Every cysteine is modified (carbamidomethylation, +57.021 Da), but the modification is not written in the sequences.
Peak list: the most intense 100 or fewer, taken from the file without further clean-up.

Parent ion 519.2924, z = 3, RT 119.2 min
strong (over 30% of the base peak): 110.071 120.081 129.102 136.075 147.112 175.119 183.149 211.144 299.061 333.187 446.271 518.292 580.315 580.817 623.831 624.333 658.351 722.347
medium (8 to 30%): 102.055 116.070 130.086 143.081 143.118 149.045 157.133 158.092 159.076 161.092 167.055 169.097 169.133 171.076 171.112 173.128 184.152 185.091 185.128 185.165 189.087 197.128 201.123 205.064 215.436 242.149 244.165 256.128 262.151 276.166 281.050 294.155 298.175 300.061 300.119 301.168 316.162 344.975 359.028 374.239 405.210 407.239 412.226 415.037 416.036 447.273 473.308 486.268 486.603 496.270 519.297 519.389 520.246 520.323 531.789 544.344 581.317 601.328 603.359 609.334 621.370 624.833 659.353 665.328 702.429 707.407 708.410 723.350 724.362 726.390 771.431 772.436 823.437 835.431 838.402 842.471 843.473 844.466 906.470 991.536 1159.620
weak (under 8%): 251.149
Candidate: VPISPAFHYAVGGIK (very high)
Calculated mass: 1554.8558 Da
Explained intensity: 33%
Bonds covered: 12 of 14
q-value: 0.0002
Observed mass: 1554.855 Da
Fragment assignments: immonium H (110.071), immonium F (120.081), y1-18 (129.102), y1-17 (130.086), immonium Y (136.075), y1 (147.112), a2 (169.133), b2 (197.128), internal SPA (256.128), internal PIS (298.175), internal PAF (316.162), y4 (374.239), y5 (473.308), y14^3+ (486.268), y14^3+ 13C (486.603), y9^2+ (496.270), y10^2+ (531.789), y6 (544.344), y11^2+ (580.315), y11^2+ 13C (580.817), y11^2+ 13C2 (581.317), y12^2+ (623.831), y12^2+ 13C (624.333), y12^2+ 13C2 (624.833), y7 (707.407), y7 13C (708.410), y8 (844.466), y9 (991.536), y11 (1159.620)

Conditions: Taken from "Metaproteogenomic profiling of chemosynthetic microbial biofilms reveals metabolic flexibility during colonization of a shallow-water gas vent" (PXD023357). Experimental condition: organism: microbial mat metagenome (Epsilon- and Gammaproteobacteria); material: filamentous microbial biofilm; setting: shallow-water marine gas vent, about 3 m depth; extract: total protein, Laemmli buffer and urea, in-gel trypsin digest; method: label-free nanoLC-MS/MS, C18, Q Exactive HF, data-dependent acquisition. Proteins were proteolysed with trypsin.